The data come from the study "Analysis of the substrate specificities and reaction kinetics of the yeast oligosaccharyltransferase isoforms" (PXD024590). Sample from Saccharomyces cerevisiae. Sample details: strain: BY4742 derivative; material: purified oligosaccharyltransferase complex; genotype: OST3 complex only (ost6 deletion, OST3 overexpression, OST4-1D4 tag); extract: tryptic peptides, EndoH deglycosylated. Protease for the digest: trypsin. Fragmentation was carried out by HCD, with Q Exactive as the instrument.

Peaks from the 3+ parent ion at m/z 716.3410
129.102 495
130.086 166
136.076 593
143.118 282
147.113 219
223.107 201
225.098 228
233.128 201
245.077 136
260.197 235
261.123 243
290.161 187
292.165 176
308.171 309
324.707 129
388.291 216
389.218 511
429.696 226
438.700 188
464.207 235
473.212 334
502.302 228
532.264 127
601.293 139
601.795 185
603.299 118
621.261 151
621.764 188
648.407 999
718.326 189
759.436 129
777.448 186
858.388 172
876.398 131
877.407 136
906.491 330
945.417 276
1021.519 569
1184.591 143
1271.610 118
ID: AVHSHADGTSYDEEPYKIK - 0.99
Chemical formula: C94H139N25O33; Monoisotopic mass: 2145.9967 Da; Share of listed intensity explained: 92%; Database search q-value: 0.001; Protein: Dolichyl-diphosphooligosaccharide--protein glycosyltransferase subunit WBP1 (WBP1, P33767); Species: Saccharomyces cerevisiae; Measured neutral mass: 2146.001 Da; Cleavage: one end was not made by the enzyme; Order not shown by the fragments: A1-H3, S4-H5, G8-T9, P15-Y16
Peaks accounted for: y1-H2O at 129.102, y1-NH3 at 130.086, Y immonium at 136.076, a2 at 143.118, y1 at 147.113, internal-HS at 225.098, internal-PY-CO at 233.128, internal-DE at 245.077, y2 at 260.197, internal-PY at 261.123, b3-H2O at 290.161, internal-YK at 292.165, b3 at 308.171, y5^2 at 324.707, y3 at 388.291, internal-PYK at 389.218, b9-H2O^2 at 429.696, b9^2 at 438.700, b10-H2O^2 at 473.212, internal-PYKI at 502.302, b5 at 532.264, b6 at 603.299, b12^2 at 621.261, b12^2 isotope at 621.764, y5 at 648.407, b7 at 718.326, y6-H2O at 759.436, y6 at 777.448, b9-H2O at 858.388, b9 at 876.398, b9 isotope at 877.407, y7 at 906.491, b10-H2O at 945.417, y8 at 1021.519, y9 at 1184.591, y10 at 1271.610